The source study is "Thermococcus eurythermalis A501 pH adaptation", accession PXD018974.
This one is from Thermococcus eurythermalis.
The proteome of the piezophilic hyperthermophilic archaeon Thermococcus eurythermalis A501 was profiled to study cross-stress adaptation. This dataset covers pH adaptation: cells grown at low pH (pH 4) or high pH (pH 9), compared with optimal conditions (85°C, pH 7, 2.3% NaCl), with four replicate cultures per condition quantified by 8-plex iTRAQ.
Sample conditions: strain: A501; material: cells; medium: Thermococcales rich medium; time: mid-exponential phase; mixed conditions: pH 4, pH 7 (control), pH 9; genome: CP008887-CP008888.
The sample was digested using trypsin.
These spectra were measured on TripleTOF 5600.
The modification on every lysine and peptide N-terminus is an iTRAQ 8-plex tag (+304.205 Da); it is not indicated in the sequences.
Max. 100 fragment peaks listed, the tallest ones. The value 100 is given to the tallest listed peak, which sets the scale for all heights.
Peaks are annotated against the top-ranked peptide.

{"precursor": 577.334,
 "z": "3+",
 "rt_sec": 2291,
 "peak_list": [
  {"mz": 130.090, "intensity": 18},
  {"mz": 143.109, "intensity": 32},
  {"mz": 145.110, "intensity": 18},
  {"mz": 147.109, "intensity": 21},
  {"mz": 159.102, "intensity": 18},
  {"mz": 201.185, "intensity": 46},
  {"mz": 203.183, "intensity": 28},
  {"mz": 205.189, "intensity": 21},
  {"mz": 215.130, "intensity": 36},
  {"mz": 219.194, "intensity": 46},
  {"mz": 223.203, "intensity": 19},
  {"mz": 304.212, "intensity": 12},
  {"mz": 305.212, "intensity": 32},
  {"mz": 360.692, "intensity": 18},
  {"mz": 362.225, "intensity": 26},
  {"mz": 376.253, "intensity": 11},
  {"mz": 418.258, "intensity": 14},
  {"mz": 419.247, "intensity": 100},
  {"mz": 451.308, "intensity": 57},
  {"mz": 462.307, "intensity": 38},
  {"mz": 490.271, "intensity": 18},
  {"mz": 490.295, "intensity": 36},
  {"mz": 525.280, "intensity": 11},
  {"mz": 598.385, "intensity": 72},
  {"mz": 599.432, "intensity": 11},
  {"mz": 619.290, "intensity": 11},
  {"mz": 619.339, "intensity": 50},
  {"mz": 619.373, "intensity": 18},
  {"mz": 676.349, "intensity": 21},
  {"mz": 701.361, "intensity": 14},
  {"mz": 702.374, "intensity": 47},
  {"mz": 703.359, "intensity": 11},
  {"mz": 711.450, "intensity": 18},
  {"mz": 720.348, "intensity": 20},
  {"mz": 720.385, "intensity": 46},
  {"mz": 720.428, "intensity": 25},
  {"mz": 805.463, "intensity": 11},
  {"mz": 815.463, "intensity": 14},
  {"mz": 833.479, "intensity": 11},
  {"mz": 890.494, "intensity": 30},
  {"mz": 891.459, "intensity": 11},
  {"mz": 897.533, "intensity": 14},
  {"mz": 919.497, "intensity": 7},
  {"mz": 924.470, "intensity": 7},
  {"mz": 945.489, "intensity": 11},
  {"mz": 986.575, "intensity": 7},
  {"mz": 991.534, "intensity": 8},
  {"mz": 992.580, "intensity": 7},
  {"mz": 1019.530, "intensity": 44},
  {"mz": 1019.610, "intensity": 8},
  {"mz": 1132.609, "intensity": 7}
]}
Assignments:
305.21	whole tag
419.25	b1
451.31	y1
462.31	a2
490.30	b2
598.39	y2
619.34	b3
702.37	b4-H2O
703.36	b4-NH3
711.45	y3
720.39	b4
805.46	a5
815.46	b5-H2O
833.48	b5
890.49	b6
897.53	y5
991.53	a7
992.58	y6-H2O
1019.53	b7
1132.61	b8
Peptide matches:
1) NAETIGELFK | high, 99%
Modified residues: only the fixed ones
Molecular formula: C64[13C]14H128N18[15N]2O23
Monoisotopic mass: 1728.9872 Da
Explained intensity: 53%
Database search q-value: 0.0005
Neutral mass: 1728.980 Da
Residues the ladder does not order: none